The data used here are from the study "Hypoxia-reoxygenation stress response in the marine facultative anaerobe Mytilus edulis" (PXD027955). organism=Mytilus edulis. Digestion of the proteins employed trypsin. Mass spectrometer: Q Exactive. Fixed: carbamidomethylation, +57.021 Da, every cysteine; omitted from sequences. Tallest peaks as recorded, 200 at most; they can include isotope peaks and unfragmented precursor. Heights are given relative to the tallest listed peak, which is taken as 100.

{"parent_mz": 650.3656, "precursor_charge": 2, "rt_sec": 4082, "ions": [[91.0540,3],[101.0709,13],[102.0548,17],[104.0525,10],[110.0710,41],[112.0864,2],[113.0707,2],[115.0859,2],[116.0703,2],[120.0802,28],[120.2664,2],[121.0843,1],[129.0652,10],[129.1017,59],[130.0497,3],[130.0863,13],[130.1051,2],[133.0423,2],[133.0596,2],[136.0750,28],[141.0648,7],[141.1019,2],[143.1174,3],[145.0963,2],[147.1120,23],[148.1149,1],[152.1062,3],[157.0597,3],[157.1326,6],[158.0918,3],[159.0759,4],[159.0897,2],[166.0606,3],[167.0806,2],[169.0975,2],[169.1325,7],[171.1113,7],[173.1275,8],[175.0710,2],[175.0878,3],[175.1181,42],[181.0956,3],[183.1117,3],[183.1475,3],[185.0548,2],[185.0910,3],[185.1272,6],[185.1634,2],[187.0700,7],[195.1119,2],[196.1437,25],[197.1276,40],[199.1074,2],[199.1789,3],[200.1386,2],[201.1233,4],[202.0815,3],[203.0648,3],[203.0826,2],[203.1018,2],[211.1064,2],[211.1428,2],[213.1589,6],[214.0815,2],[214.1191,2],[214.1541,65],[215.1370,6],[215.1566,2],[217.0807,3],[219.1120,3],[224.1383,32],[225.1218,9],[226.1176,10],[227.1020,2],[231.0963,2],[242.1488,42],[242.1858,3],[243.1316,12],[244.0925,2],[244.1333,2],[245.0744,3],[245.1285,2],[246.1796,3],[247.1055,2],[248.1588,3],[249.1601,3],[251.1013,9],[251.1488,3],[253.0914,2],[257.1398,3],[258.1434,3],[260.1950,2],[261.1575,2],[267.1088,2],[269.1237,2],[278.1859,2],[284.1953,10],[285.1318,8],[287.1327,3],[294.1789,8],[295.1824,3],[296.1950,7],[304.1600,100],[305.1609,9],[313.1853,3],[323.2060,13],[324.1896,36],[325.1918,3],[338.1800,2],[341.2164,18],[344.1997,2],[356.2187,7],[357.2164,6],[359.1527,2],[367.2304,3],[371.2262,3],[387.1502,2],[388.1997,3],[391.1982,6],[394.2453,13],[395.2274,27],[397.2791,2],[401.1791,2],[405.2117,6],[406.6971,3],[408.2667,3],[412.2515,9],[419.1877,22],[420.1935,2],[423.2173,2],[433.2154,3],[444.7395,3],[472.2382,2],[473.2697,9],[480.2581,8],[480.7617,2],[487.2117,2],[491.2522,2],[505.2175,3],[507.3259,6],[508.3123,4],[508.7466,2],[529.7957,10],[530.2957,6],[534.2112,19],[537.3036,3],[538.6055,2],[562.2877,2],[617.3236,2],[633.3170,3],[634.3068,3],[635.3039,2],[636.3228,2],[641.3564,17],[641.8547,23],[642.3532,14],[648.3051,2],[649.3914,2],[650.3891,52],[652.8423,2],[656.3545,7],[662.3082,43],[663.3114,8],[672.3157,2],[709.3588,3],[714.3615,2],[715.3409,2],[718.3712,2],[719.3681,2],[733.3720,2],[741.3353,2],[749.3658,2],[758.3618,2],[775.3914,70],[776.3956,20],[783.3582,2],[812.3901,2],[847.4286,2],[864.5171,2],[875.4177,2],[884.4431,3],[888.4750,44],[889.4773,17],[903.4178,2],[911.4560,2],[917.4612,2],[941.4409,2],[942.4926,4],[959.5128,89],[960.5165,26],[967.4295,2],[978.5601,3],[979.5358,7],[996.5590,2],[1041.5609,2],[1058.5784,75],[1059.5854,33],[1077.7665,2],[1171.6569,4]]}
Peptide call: QLVALLKDDER
Chance of being right: 0.99
Not ruled out: -
Modifications: none
Calculated mass: 1298.7194 Da
Share of listed intensity explained: 61%
Bonds covered: 10 of 10
Taxon: Mytilus edulis
Observed mass: 1298.717 Da
Annotated peaks:
304.16: y2
959.51: y8
1058.58: y9
775.39: y6
214.15: a2
888.48: y7
662.31: y5
175.12: y1
242.15: b2
324.19: b3-NH3
1059.59: y9 M+1
224.14: b2-H2O
395.23: b4-NH3
960.52: y8 M+1
641.85: prec-NH3^2+
419.19: y3
776.40: y6 M+1
534.21: y4
341.22: b3
889.48: y7 M+1
102.05: imm E
641.36: prec-H2O^2+
642.35: prec-NH3^2+ M+1
394.25: b4-H2O
323.21: b3-H2O
101.07: a1
284.20: int. LVA
529.80: y9^2+
412.25: b4
305.16: y2 M+1
225.12: b2-NH3
480.26: y8^2+
663.31: y5 M+1
171.11: int. VA
979.54: b9-NH3
213.16: int. LV
185.13: int. AL
157.13: int. AL-CO
507.33: b5-H2O
530.30: y9^2+ M+1
942.49: y8-NH3
508.31: b5-NH3
1171.66: y10
158.09: y1-NH3
245.07: int. DE
217.08: int. DE-CO
388.20: y6^2+
242.19: int. LK
143.12: int. VA-CO
444.74: y7^2+
287.13: y2-NH3
978.56: b9-H2O
325.19: b3-NH3 M+1
996.56: b9
185.16: int. LV-CO
359.15: int. KDD
480.76: y8^2+ M+1
1041.56: y9-NH3
420.19: y3 M+1
864.52: b8-NH3
472.24: int. LKDD
112.09: imm R-NH3
215.16: a2 M+1
397.28: int. LVAL
758.36: y6-NH3
401.18: y3-H2O